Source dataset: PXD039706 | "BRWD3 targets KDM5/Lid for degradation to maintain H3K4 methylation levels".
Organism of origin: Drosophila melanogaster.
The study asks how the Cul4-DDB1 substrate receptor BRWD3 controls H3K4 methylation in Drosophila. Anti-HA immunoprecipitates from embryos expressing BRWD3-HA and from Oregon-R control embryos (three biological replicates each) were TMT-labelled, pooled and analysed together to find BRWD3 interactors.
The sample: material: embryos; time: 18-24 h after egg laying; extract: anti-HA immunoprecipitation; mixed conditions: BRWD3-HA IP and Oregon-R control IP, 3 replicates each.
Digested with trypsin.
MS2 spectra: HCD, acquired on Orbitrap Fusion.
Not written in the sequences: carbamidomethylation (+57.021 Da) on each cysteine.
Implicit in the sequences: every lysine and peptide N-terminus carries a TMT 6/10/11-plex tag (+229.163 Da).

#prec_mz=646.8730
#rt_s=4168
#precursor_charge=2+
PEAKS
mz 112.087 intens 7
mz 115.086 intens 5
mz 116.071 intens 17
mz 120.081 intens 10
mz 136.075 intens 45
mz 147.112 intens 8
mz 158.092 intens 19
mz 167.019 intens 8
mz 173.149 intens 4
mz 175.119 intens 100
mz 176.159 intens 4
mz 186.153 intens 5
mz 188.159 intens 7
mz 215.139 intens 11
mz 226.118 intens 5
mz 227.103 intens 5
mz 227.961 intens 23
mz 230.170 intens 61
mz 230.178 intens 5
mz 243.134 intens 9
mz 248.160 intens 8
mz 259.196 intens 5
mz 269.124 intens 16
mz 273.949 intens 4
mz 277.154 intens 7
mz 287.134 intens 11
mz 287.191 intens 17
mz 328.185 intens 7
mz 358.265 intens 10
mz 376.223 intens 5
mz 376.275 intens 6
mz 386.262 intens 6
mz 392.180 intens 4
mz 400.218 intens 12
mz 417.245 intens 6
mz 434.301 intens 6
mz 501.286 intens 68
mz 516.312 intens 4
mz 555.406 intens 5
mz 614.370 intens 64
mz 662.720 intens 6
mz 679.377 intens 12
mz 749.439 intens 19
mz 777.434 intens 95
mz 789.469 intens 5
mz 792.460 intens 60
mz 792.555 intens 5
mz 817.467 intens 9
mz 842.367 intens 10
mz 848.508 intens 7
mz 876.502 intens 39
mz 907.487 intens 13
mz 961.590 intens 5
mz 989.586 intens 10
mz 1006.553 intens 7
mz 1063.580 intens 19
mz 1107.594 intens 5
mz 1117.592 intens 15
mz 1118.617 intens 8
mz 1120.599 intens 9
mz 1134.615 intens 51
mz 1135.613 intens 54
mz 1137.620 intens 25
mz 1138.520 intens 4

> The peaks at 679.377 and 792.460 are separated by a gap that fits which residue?
A residue mass of 113.084, that of leucine or isoleucine (L/I), matches the observed gap of 113.083.

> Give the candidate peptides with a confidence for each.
{"GVDLYVLER": "99%"}

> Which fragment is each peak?
112.087: imm R-NH3; 136.075: imm Y; 158.092: y1-NH3; 175.119: y1; 215.139: internal LE-CO; 230.170: cleaved tag; 243.134: internal LE; 259.196: a1; 277.154: internal LY; 287.134: y2-NH3; 287.191: b1; 328.185: internal VDL; 358.265: a2; 376.223: internal LYV; 386.262: b2; 392.180: internal DLY; 400.218: y3-NH3; 417.245: y3; 501.286: b3; 516.312: y4; 614.370: b4; 679.377: y5; 749.439: a5; 777.434: b5; 792.460: y6; 848.508: a6; 876.502: b6; 907.487: y7; 961.590: a7; 989.586: b7; 1006.553: y8

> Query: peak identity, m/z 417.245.
m/z 417.245 is assigned as y3, that is, the last 3 residues (LER), charge 1+.

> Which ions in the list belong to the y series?
y1, y3, y4, y5, y6, y7 and y8.